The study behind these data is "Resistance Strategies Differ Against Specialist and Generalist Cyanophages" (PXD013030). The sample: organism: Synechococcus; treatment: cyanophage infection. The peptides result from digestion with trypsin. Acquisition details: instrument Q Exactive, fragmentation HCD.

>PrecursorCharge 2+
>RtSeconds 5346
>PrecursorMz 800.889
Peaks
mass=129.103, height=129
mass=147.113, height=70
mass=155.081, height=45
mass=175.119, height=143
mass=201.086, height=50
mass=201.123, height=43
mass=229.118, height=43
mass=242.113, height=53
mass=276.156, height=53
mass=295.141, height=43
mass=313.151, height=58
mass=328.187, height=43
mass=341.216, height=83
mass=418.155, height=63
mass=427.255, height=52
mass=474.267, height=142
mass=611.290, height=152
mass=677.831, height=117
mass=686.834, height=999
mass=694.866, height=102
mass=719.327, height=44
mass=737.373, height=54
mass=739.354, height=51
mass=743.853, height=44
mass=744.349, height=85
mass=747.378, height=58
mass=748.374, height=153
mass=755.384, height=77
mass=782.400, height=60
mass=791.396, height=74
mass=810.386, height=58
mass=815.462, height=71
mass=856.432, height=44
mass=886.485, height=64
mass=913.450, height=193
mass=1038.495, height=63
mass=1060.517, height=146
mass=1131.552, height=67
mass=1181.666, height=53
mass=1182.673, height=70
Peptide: LDPGSAFGTGSHPTTR
Probability correct: 50%
Other candidates: IDPGSAFGTGSHPTTR, 50%
These differ only by I and L, which have the same mass.
Marked peaks (first sequence): y1 +R (175.119); y4 +PTT (474.267); y7 +GSH (755.384); y8 +T (856.432); y9 +G (913.450); y10 +F (1060.517); y11 +A (1131.552); y14 2+ +PGS (686.834); y15 2+ +D (744.349); b2 +LD (229.118); y7-H2O (737.373); y14-H2O 2+ (677.831); a2 (201.123); internal-PG (155.081); internal-PGS (242.113); internal-PGSA (313.151)